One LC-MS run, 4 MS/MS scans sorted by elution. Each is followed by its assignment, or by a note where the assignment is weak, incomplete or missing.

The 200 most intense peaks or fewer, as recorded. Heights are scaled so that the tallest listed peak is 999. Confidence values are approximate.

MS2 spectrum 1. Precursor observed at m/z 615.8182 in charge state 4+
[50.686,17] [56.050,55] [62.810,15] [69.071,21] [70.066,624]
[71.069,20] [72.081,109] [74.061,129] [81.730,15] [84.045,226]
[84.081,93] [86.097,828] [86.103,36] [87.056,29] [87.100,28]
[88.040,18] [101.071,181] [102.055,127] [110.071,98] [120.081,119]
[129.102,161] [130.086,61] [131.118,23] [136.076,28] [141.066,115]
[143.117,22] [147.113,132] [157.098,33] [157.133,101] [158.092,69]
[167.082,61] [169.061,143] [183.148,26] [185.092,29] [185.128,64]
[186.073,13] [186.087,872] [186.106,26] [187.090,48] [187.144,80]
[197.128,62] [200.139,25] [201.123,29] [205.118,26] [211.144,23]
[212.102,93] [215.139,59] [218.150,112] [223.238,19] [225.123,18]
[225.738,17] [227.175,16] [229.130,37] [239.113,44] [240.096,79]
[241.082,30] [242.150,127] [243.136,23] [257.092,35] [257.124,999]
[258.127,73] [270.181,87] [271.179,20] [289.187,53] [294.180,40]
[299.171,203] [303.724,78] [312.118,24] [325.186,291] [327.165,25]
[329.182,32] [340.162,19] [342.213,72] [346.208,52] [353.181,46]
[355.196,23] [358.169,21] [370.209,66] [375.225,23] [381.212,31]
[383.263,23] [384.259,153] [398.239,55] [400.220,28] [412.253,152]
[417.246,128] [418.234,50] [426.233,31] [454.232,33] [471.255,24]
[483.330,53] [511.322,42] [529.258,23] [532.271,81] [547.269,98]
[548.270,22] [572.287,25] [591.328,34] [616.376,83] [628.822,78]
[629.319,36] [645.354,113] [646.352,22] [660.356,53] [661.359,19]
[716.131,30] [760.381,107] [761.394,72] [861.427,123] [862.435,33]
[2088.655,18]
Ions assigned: 70.066 immonium P; 71.069 immonium P isotope; 72.081 immonium V; 74.061 y1++; 84.045 immonium E-H2O; 84.081 immonium K-NH3; 86.097 immonium L/I; 87.056 immonium N; 87.100 immonium L/I isotope; 88.040 immonium D; 101.071 immonium Q; 102.055 immonium E; 110.071 immonium H; 129.102 y1-H2O+; 130.086 y1-NH3+; 147.113 y1+; 183.148 a2+; 200.139 y2-H2O+; 201.123 y2-NH3+; 211.144 b2+; 218.150 y2+; 271.179 y3-H2O+; 289.187 y3+; 355.196 b4+; 381.212 y7++; 400.220 y4-H2O+; 418.234 y4+; 529.258 y5-H2O+; 547.269 y5+; 548.270 y5+ isotope; 591.328 b6+; 628.822 b12++; 629.319 b12++ isotope; 660.356 y6+; 661.359 y6+ isotope; 761.394 y7+
Likeliest peptide: LPGSHVIVHSDNPSQETIEEAAK with an M+2 precursor - high
Bond coverage: 11 of 22

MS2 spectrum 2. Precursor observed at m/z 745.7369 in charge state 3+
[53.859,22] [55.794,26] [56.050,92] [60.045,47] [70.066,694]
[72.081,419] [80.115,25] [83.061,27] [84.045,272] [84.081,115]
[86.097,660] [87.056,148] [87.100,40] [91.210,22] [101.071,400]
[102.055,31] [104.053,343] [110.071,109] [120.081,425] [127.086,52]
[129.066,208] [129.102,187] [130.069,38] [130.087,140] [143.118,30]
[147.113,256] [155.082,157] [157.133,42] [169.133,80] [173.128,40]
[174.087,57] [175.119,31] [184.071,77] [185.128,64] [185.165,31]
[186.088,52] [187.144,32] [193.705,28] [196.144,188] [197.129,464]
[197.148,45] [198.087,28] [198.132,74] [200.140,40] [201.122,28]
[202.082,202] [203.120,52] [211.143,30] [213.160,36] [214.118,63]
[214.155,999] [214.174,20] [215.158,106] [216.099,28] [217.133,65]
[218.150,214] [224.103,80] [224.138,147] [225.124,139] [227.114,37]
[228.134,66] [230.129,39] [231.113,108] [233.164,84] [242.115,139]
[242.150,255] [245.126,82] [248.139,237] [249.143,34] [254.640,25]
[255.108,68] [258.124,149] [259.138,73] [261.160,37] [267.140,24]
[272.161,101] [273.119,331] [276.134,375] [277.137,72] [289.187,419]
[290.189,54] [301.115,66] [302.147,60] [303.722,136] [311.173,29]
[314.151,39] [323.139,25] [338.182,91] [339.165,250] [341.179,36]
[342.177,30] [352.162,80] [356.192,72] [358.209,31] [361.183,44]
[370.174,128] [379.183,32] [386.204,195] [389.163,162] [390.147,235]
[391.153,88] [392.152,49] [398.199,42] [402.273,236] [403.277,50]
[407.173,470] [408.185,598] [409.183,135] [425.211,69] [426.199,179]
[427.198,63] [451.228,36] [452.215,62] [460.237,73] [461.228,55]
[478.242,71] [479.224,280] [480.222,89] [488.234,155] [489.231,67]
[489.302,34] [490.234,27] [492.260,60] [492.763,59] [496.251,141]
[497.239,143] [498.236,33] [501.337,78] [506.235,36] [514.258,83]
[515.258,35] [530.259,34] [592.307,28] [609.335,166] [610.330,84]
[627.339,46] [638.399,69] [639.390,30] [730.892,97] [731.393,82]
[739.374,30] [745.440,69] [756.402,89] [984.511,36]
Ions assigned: 60.045 immonium S; 70.066 immonium P; 72.081 immonium V; 84.045 immonium E-H2O; 84.081 immonium K-NH3; 86.097 immonium L/I; 87.056 immonium N; 87.100 immonium L/I isotope; 101.071 a1+; 102.055 immonium E; 110.071 immonium H; 120.081 immonium F; 127.086 int PG-CO; 129.102 y1-H2O+; 130.087 y1-NH3+; 147.113 y1+; 155.082 int PG; 157.133 int AI-CO; 174.087 int NS-CO; 184.071 int NS-H2O; 185.128 int AI; 185.165 int VI-CO; 186.088 int QG; 198.087 int SQ-H2O; 200.140 y2-H2O+; 201.122 y2-NH3+; 202.082 int NS; 211.143 int PL; 213.160 int VI; 214.155 a2+; 215.158 a2+ isotope; 216.099 int SQ; 218.150 y2+; 224.103 int PGS-H2O; 224.138 b2-H2O+; 225.124 b2-NH3+; 228.134 int IN; 233.164 int IF-CO; 242.115 int PGS; 242.150 b2+; 255.108 int NSA-H2O; 261.160 int IF; 272.161 y3-NH3+; 273.119 int NSA; 289.187 y3+; 290.189 y3+ isotope; 302.147 int FPG; 338.182 b3-H2O+; 339.165 b3-NH3+; 356.192 b3+; 358.209 int IFP; 370.174 int PGSQ; 386.204 int INSA; 402.273 y4+; 403.277 y4+ isotope; 425.211 b4-H2O+; 426.199 b4-NH3+; 496.251 b5-H2O+; 497.239 b5-NH3+; 501.337 y5+; 514.258 b5+; 515.258 b5+ isotope; 609.335 b6-H2O+; 627.339 b6+; 638.399 y6+; 730.892 y15++; 731.393 y15++ isotope; 756.402 b7-H2O+
Likeliest peptide: QINSAIFPGSQGGPLEHVIAAK with an M+1 precursor - very high
Bond coverage: 11 of 21

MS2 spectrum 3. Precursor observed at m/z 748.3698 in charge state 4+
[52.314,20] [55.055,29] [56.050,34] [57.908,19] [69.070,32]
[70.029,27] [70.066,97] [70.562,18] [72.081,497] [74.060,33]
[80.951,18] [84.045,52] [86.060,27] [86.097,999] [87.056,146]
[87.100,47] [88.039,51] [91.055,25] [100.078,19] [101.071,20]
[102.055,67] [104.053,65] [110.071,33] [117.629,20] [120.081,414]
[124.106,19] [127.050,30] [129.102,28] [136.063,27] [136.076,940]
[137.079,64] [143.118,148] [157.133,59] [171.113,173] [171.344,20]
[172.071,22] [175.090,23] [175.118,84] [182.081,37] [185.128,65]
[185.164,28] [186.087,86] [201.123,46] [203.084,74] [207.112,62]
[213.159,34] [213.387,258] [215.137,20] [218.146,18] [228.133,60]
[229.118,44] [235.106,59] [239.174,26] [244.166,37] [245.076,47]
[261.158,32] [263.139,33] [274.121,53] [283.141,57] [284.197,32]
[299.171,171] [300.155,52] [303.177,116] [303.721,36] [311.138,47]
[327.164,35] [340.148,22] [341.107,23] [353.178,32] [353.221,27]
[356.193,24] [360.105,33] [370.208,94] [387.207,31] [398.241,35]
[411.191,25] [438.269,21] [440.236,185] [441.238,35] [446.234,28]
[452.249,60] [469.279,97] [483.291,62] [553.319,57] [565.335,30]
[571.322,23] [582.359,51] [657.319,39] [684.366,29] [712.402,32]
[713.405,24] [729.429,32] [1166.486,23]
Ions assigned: 72.081 immonium V; 84.045 immonium E-H2O; 86.097 immonium L/I; 87.056 immonium N; 87.100 immonium L/I isotope; 88.039 immonium D; 101.071 immonium Q; 102.055 immonium E; 104.053 immonium M; 110.071 immonium H; 120.081 immonium F; 136.076 immonium Y; 137.079 immonium Y isotope; 143.118 a2+; 157.133 int AL-CO; 171.113 b2+; 175.090 int AM-CO; 175.118 y1+; 185.128 int AL; 186.087 int NA; 203.084 int AM; 207.112 int YA-CO; 228.133 int LN; 235.106 int YA; 245.076 int DE; 261.158 int LF; 274.121 int AMA; 283.141 int FY-CO; 284.197 b3+; 299.171 int ALN; 303.177 y2+; 311.138 int FY; 370.208 int ALNA; 387.207 int LAMA; 398.241 b4+; 440.236 y3+; 441.238 y3+ isotope; 452.249 b5-NH3+; 469.279 b5+; 553.319 y4+; 565.335 b6-NH3+; 582.359 b6+; 657.319 y11++; 684.366 y5+; 712.402 b7-NH3+; 713.405 b7-NH3+ isotope; 729.429 b7+
Likeliest peptide: VALNALFYAN(+0.98)GDENLAMALANEMIHQR - moderate; or VALNALFYANGDEN(+0.98)LAMALANEMIHQR - very low; or VALNALFYANGDENLAMALANEMIHQR with an M+1 precursor - very low
Either deamidation, or the instrument picked a heavier isotope.

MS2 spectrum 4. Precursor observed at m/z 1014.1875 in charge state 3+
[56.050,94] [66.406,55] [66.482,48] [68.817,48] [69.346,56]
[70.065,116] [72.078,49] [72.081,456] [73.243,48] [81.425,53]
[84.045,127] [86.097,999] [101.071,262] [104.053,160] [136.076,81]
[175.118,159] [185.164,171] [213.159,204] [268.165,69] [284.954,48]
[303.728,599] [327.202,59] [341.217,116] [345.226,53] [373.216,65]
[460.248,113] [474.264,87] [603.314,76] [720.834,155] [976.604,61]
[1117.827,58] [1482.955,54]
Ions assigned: 72.081 immonium V; 84.045 immonium E-H2O; 86.097 immonium L/I; 101.071 immonium Q; 104.053 immonium M; 136.076 immonium Y; 175.118 y1+; 185.164 a2+; 213.159 b2+; 327.202 int NIV; 341.217 b3+; 345.226 y3+; 474.264 y4+; 603.314 y5+
Likeliest peptide: VLQTDGLQNIVIATMNGYSVTFAEEAVR with an M+1 precursor - low

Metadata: Sample origin: Fructobacillus tropaeoli. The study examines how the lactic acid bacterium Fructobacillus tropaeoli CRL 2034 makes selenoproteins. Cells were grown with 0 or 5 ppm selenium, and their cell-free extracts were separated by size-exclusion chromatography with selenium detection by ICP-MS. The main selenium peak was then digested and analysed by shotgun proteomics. The sample: strain: CRL 2034; material: cell-free extract; medium: MRSf; time: 24 h growth; extract: size-exclusion chromatography selenium peak fraction, trypsin digest. Protease: trypsin. Fragmentation by HCD; spectra measured on Q Exactive HF.